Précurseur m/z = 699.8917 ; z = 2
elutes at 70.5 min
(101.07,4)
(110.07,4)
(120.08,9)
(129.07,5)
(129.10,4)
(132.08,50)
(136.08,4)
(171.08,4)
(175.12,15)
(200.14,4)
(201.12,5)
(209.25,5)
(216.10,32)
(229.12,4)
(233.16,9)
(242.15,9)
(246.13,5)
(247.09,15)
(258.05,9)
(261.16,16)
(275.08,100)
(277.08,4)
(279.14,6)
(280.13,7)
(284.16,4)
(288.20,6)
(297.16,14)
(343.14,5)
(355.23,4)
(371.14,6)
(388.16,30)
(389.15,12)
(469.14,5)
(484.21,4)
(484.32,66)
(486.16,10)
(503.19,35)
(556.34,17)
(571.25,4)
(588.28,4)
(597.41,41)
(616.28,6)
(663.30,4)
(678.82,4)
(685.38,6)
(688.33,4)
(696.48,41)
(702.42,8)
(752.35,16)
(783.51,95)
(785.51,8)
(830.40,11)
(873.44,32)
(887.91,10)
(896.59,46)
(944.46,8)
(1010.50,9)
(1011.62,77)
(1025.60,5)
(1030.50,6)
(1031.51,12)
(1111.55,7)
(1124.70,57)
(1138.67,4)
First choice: NC(cam)LDLSVLPVLR [secure]
Mods: carbamidomethylation on C2; Molecular formula: C61H107N17O18S; Precursor mass error: -0.9 ppm; Intensity explained: 62%; Source protein: Carboxysome formation protein (ccmA, P72864); Species: Synechocystis sp.; Order not fixed by the main ion series: N1-C2, P9-V10
Ions assigned: {"175.12": "y1", "288.20": "y2", "484.32": "y4", "597.41": "y5", "696.48": "y6", "783.51": "y7", "896.59": "y8", "1011.62": "y9", "1124.70": "y10", "275.08": "b2", "388.16": "b3", "503.19": "b4", "616.28": "b5", "258.05": "b2-NH3", "371.14": "b3-NH3", "486.16": "b4-NH3", "247.09": "a2", "588.28": "a5", "201.12": "internal LS", "229.12": "internal LD"}

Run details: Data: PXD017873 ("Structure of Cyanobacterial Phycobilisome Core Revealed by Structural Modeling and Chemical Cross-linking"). The material is from Synechocystis sp. PCC 6803 substr. GT-S. Recorded for this sample: treatment: BS3 chemical cross-linking. Enzymatic digestion was performed using trypsin. Recorded on Q Exactive HF.